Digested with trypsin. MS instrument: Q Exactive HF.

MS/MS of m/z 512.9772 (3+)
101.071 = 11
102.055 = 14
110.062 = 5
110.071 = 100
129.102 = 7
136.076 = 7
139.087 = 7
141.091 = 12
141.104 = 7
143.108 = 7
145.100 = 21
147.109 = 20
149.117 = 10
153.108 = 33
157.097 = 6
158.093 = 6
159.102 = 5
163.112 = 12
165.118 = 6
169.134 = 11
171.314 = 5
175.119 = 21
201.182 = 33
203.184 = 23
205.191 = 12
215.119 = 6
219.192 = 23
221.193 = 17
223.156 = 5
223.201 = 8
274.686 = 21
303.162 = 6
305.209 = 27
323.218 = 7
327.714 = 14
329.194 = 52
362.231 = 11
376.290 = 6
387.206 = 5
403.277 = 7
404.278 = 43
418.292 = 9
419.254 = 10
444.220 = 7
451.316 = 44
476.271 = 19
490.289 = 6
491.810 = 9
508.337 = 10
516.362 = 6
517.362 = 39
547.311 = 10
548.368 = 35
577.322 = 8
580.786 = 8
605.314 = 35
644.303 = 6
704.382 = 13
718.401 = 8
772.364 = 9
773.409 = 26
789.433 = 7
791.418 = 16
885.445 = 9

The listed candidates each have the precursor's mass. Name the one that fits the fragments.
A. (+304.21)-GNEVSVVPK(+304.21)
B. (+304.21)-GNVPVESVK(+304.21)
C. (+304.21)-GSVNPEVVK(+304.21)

Candidate A, (+304.21)-GNEVSVVPK(+304.21).

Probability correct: 0.99
Ion assignments:
- 102.055: Imm-E
- 274.686: y2²⁺
- 305.209: whole tag
- 362.231: b1
- 451.316: y1
- 476.271: b2
- 548.368: y2
- 577.322: a3
- 605.314: b3
- 704.382: b4
- 773.409: b5-H2O
- 791.418: b5